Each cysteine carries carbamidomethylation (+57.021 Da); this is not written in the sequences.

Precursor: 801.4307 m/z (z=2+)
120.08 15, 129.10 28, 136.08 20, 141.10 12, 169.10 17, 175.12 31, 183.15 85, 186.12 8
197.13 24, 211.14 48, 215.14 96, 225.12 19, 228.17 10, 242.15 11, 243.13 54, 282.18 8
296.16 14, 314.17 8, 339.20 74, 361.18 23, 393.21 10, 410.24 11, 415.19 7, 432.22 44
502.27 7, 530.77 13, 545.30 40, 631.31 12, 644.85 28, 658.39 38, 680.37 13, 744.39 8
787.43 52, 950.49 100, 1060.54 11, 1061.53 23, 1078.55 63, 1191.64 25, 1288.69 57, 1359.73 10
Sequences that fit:
1. EIAPLQYEIIAGER: 99%
Elemental formula: C72H116N18O23; Theoretical neutral mass: 1600.8461 Da; Intensity explained: 93%; Backbone bonds with an ion: 11 of 13; From protein: Probable chromosome-partitioning protein ParB (VSAL_I3067, B6EHU5); Taxon: Aliivibrio salmonicida; Order not shown by the fragments: E1-I2, G12-E13
Fragment assignments:
120.08 15 [?], 129.10 28 [?], 136.08 20 [Imm-Y], 141.10 12 [int AP-CO], 169.10 17 [int AP], 175.12 31 [y1], 183.15 85 [int PL-CO], 186.12 8 [?]
197.13 24 [?], 211.14 48 [int PL], 215.14 96 [a2], 225.12 19 [b2-H2O], 228.17 10 [?], 242.15 11 [int LQ], 243.13 54 [b2], 282.18 8 [int IAP]
296.16 14 [b3-H2O], 314.17 8 [b3], 339.20 74 [int PLQ], 361.18 23 [y3], 393.21 10 [b4-H2O], 410.24 11 [int APLQ], 415.19 7 [y4-NH3], 432.22 44 [y4]
502.27 7 [int PLQY], 530.77 13 [y9-H2O²⁺], 545.30 40 [y5], 631.31 12 [int PLQYE], 644.85 28 [y11²⁺], 658.39 38 [y6], 680.37 13 [y12²⁺], 744.39 8 [int PLQYEI]
787.43 52 [y7], 950.49 100 [y8], 1060.54 11 [y9-H2O], 1061.53 23 [y9-NH3], 1078.55 63 [y9], 1191.64 25 [y10], 1288.69 57 [y11], 1359.73 10 [y12]

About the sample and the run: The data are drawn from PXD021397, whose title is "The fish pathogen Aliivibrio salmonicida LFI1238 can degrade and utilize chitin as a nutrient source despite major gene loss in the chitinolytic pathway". Sample: Aliivibrio salmonicida LFI1238. Sample conditions: strain: LFI1238; medium: minimal medium with 1% beta-chitin as sole carbon source; time: mid-exponential phase. Protein digestion was performed with trypsin. Run on Q Exactive, fragmented with HCD.